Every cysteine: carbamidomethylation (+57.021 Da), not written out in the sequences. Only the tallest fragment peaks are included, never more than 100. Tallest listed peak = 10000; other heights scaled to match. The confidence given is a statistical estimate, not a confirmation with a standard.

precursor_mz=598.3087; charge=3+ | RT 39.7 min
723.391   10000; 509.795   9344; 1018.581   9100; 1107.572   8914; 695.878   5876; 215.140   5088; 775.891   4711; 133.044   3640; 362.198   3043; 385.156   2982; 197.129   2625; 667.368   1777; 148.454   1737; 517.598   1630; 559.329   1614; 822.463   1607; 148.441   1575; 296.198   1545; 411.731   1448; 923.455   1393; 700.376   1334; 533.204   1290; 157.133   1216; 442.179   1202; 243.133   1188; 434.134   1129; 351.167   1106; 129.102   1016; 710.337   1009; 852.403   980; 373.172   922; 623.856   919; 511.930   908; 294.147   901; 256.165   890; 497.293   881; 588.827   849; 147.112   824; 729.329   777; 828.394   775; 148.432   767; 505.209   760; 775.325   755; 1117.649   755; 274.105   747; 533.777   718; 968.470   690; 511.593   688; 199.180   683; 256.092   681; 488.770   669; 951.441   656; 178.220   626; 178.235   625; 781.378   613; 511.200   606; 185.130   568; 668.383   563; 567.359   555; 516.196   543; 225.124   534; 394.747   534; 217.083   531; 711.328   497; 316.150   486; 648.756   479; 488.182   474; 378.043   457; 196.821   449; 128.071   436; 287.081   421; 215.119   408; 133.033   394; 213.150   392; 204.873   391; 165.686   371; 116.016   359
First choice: ELCGSEVPVVPEHGRK
Probability: 99%
Lower-ranked matches: none
Formula: C76H125N23O25S | Error: +5.9 ppm | Explained intensity: 65% | Cleavages seen: 10 of 15 | Protein's organism: Bos taurus | Cleavage: one end was not made by the enzyme | Order not shown by the fragments: E1-L2, P8-V9, P11-E12, H13-R15
Marked peaks: 147.11: y1, 497.29: y4, 723.39: y6, 362.20: y6²⁺, 822.46: y7, 411.73: y7²⁺, 1018.58: y9, 509.80: y9²⁺, 1117.65: y10, 559.33: y10²⁺, 623.86: y11²⁺, 667.37: y12²⁺, 695.88: y13²⁺, 775.89: y14²⁺, 517.60: y14³⁺, 243.13: b2, 775.33: b7, 129.10: y1-H2O, 225.12: b2-H2O, 385.16: b3-H2O, 442.18: b4-H2O, 215.14: a2, 197.13: VP internal, 217.08: SE internal, 256.09: GSE-H2O internal, 274.11: GSE internal, 296.20: VPV internal, 316.15: SEV internal, 373.17: GSEV internal, 434.13: CGSE internal, 133.04: Imm-C(cam)

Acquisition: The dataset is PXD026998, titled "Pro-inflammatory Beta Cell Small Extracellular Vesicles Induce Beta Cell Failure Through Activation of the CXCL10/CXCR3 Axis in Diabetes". Species: Mus musculus. Peptides were generated by digestion with trypsin. Data were collected with HCD fragmentation on Orbitrap Fusion Lumos.